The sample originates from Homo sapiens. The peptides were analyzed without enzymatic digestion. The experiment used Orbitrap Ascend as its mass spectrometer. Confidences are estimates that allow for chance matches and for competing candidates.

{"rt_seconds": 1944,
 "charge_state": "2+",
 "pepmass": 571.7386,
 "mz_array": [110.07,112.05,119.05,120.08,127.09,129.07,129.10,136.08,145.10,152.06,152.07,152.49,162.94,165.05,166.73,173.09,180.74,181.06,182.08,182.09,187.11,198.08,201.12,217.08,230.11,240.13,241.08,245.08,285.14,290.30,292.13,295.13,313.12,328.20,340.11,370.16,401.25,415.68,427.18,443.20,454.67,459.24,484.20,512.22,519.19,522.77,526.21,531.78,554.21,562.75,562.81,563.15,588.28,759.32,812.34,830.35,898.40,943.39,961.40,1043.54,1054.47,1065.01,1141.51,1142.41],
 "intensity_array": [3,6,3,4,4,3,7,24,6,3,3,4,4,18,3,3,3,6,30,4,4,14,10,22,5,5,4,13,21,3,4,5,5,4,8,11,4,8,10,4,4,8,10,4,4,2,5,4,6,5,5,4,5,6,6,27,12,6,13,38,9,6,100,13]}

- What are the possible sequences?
  DEEEKQAMY 0.99

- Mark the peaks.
  136.08,immonium Y
182.08,y1+
217.08,a2+
245.08,b2+
313.12,y2+
415.68,b7++
459.24,int KQAM
512.22,y4+
759.32,b6+
812.34,b7-H2O+
830.35,b7+
898.40,y7+
943.39,b8-H2O+
961.40,b8+

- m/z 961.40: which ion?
  m/z 961.40 = b8+; the first 8 residues (DEEEKQAM), charge 1+.

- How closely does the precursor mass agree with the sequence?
  Error in ppm: +2.5 (calculated m/z 571.7372).

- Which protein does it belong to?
  Histone-lysine N-methyltransferase 2C (KMT2C, Q8NEZ4), residues 3871 to 3879.

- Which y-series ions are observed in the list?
  y1, y2, y4 and y7.